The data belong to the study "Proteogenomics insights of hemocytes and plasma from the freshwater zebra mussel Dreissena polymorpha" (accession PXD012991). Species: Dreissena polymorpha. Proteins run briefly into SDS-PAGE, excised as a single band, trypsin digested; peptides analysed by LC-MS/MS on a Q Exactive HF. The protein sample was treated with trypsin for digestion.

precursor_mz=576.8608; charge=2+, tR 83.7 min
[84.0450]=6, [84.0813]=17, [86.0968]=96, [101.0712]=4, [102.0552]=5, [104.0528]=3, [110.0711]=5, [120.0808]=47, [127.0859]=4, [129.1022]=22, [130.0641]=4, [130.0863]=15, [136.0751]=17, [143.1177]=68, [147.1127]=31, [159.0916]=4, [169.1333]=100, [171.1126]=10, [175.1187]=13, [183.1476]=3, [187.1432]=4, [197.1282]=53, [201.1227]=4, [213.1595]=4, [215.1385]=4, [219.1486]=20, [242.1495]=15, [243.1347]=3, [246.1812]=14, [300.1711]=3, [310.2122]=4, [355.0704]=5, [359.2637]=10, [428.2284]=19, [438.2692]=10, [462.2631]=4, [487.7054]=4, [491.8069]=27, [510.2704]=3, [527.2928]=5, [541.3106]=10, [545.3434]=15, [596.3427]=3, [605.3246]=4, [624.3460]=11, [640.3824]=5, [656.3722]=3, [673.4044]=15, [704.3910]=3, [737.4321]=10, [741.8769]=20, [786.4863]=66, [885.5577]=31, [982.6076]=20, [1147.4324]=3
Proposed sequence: GLPVLQWLVK
Certainty: 0.99
PTMs: none; Precursor error: +0.3 ppm; Bond coverage: 8 of 9; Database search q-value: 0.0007; Protein match: Alpha-macroglobulin receptor-binding domain-containing protein (DPMN_108714, A0A9D4K9B6); Residues: 73-82; Organism: Dreissena polymorpha; Measured neutral mass: 1151.707 Da; Residues the ladder does not order: G1-L2
Peak labels:
147.1127  y1
246.1812  y2
359.2637  y3
545.3434  y4
673.4044  y5
786.4863  y6
885.5577  y7
982.6076  y8
491.8069  y8^2
171.1126  b2
129.1022  y1-18
130.0863  y1-17
656.3722  y5-17
143.1177  a2
169.1333  int. PV-28
197.1282  int. PV
213.1595  int. VL
242.1495  int. LQ
300.1711  int. WL
310.2122  int. LPV
428.2284  int. LQW
438.2692  int. PVLQ
541.3106  int. LQWL
624.3460  int. PVLQW
737.4321  int. PVLQWL
84.0450  Q-17 immonium
84.0813  K-17 immonium
86.0968  L/I immonium
101.0712  Q immonium
159.0916  W immonium